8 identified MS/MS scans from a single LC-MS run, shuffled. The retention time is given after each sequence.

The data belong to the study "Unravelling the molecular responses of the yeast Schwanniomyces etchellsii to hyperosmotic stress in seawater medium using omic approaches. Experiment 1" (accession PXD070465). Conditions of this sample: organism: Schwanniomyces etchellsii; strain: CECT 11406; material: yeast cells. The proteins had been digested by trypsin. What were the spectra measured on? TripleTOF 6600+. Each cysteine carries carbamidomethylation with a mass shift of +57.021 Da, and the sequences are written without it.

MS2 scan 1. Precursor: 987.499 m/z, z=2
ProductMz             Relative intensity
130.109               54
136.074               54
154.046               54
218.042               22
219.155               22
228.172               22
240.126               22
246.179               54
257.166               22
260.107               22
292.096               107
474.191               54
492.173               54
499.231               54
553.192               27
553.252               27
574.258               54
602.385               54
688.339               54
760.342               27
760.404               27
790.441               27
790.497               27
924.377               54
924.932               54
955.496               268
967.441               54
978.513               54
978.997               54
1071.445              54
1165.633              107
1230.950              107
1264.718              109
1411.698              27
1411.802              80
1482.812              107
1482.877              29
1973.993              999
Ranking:
  SM(ox)GAEAFVDFLTSKDLVK: 0.99
Peak assignments: y2 at 246.179 | y5 at 602.385 | y10 at 1165.633 | y11 at 1264.718 | y12 at 1411.802 | y13 at 1482.812 | b3 at 292.096 | b5 at 492.173 | b9 at 924.377 | b10 at 1071.445 | y2-H2O at 228.172 | precursor-CH4SO²⁺ at 955.496 | precursor-NH3²⁺ at 978.997 | precursor at 1973.993
Elution time: 33.4 minutes

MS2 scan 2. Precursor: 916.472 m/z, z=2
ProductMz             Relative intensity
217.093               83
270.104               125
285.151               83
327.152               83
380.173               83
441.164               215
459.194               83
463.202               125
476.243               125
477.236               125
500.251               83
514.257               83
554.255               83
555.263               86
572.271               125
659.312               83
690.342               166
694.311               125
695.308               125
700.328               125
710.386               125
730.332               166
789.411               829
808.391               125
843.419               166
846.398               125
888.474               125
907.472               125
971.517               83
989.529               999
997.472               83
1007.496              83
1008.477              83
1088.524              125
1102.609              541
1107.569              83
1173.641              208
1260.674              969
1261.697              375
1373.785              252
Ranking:
  ESAGNLSALTVVVDNAGSK: 0.99
Peak assignments: y5 at 476.243 | y7 at 690.342 | y8 at 789.411 | y9 at 888.474 | y10 at 989.529 | y11 at 1102.609 | y12 at 1173.641 | y13 at 1260.674 | y14 at 1373.785 | b6 at 572.271 | b7 at 659.312 | b8 at 730.332 | b9 at 843.419 | y10-H2O at 971.517 | b3-H2O at 270.104 | b6-H2O at 554.255 | precursor-H2O²⁺ at 907.472
Elution time: 26.5 minutes

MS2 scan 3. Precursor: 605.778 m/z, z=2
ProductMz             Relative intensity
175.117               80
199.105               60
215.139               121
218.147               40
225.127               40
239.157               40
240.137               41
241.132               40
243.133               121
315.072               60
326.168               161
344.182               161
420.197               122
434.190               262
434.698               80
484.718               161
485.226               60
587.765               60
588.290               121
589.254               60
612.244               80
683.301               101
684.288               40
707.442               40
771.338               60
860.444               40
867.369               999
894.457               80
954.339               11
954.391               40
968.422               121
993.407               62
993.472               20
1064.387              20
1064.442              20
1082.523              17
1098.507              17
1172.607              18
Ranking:
  ELTPSACYNR: 0.95
Peak assignments: y1 at 175.117 | y4 at 612.244 | y5 at 683.301 | y7 at 867.369 | y7²⁺ at 434.190 | y8 at 968.422 | y8²⁺ at 484.718 | b2 at 243.133 | b3 at 344.182 | b2-H2O at 225.127 | b3-H2O at 326.168 | a2 at 215.139 | internal-TP at 199.105
Elution time: 10.2 minutes

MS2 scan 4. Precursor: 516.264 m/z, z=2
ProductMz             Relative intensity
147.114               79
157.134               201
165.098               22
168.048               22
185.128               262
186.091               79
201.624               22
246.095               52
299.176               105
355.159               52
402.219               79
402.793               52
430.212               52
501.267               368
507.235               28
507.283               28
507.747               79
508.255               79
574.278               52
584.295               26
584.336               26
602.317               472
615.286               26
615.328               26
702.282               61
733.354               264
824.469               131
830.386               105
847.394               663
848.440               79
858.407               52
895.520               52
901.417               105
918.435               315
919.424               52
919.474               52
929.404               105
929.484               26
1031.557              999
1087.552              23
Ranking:
  IANMTPEQK: 0.99
Peak assignments: y1 at 147.114 | y4 at 501.267 | y5 at 602.317 | y6 at 733.354 | y7 at 847.394 | y8 at 918.435 | b2 at 185.128 | b3 at 299.176 | b4 at 430.212 | y5-H2O at 584.295 | y7-NH3 at 830.386 | y8-NH3 at 901.417 | a2 at 157.134 | a4 at 402.219 | precursor-NH3²⁺ at 507.747 | internal-PEQ at 355.159
Elution time: 7.3 minutes

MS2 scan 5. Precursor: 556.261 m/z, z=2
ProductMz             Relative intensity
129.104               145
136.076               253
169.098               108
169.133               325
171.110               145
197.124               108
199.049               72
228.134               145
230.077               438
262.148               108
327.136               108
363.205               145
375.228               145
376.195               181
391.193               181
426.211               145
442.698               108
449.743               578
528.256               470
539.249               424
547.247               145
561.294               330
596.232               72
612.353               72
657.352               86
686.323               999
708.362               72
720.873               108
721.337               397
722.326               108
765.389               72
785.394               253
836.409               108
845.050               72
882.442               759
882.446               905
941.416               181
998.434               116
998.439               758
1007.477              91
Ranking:
  LGGYCADISR: 0.99
Peak assignments: y2 at 262.148 | y3 at 375.228 | y5 at 561.294 | y6 at 721.337 | y7²⁺ at 442.698 | y8 at 941.416 | y9 at 998.434 | b2 at 171.110 | b3 at 228.134 | b4 at 391.193 | precursor-H2O²⁺ at 547.247 | imm. Y at 136.076
Elution time: 12.6 minutes

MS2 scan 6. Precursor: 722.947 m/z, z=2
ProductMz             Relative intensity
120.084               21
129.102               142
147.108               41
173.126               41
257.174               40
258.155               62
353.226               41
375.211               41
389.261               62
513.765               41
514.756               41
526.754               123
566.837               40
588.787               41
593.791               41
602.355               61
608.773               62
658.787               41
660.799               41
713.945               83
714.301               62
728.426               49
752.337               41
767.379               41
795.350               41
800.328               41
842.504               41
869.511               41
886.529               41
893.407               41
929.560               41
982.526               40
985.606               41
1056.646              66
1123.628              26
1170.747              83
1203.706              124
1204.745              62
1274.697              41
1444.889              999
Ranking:
  LKFAVQIEKLQK: 0.99
Peak assignments: y7 at 886.529 | y8 at 985.606 | y9 at 1056.646 | y10 at 1203.706 | y10²⁺ at 602.355 | b3 at 389.261 | b8 at 929.560 | b10 at 1170.747 | y1-H2O at 129.102 | y7-NH3 at 869.511 | precursor-H2O²⁺ at 713.945 | precursor at 1444.889
Elution time: 18.9 minutes

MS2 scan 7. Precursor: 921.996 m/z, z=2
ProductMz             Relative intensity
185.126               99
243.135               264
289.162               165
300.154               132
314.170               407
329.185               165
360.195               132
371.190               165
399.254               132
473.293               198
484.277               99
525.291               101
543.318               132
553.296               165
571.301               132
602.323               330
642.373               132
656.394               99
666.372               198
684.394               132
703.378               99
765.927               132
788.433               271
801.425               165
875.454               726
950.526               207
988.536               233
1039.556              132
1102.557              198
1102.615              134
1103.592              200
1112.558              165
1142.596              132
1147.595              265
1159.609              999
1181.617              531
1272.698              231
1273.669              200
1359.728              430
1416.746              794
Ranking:
  EIALGSLGNLSSVELANR: 0.99
Peak assignments: y2 at 289.162 | y3 at 360.195 | y4 at 473.293 | y5 at 602.323 | y7 at 788.433 | y8 at 875.454 | y9 at 988.536 | y11 at 1159.609 | y12 at 1272.698 | y13 at 1359.728 | y14 at 1416.746 | b2 at 243.135 | b3 at 314.170 | b5 at 484.277 | b6 at 571.301 | b7 at 684.394 | b12 at 1142.596 | b6-H2O at 553.296 | b7-H2O at 666.372 | b10-H2O at 950.526 | a7 at 656.394
Elution time: 30.2 minutes

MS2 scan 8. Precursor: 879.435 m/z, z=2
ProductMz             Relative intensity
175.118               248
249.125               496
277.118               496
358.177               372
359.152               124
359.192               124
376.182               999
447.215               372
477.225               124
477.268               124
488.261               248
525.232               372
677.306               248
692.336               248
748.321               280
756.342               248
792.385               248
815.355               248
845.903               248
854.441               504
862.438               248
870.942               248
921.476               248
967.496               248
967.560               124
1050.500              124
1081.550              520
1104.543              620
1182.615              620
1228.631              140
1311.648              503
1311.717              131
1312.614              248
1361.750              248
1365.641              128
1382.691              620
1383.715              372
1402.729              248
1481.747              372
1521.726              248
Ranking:
  EFVAETNIYSQSELK: 0.99
Peak assignments: y7 at 854.441 | y8 at 967.496 | y9 at 1081.550 | y10 at 1182.615 | y11 at 1311.648 | y12 at 1382.691 | y13 at 1481.747 | b2 at 277.118 | b3 at 376.182 | b4 at 447.215 | b6 at 677.306 | y12-NH3 at 1365.641 | b3-H2O at 358.177 | a2 at 249.125
Elution time: 21.5 minutes